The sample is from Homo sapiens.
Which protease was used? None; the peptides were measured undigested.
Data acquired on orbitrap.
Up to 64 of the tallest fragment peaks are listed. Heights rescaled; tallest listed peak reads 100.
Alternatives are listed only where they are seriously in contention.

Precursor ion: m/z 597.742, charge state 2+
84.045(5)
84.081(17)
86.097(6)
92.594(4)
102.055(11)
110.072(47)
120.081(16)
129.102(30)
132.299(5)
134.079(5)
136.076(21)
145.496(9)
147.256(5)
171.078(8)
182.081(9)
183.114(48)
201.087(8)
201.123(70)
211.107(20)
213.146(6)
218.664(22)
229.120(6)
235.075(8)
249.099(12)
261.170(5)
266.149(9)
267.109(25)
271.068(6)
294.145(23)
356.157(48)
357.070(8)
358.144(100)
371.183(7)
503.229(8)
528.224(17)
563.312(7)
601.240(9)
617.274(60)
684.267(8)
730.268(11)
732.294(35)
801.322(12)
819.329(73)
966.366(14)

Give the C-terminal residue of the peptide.
Alanine, symbol A.

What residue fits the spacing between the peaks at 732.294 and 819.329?
The gap comes to 87.035. The residue that fits is serine (S), residue mass 87.032.

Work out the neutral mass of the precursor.
Mass (neutral) 1193.469 Da, computed as (m/z − 1.00728) × 2.

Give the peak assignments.
356.157 y3 +HEA
503.229 y4 +F
617.274 y6 +GG
732.294 y7 +D
819.329 y8 +S
966.366 y9 +M[Oxidation]
229.120 b2 +EV
201.087 y2-H2O
801.322 y8-H2O
211.107 b2-H2O
358.144 b3-H2O
102.055 a1
201.123 a2
235.075 int(M[Oxidation]S)
249.099 int(HE-H2O)
267.109 int(HE)
84.045 imm(E-H2O)
110.072 imm(H)
120.081 imm(F)

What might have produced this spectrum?
EVM[Oxidation]SDGGFHEA (prob. 99%)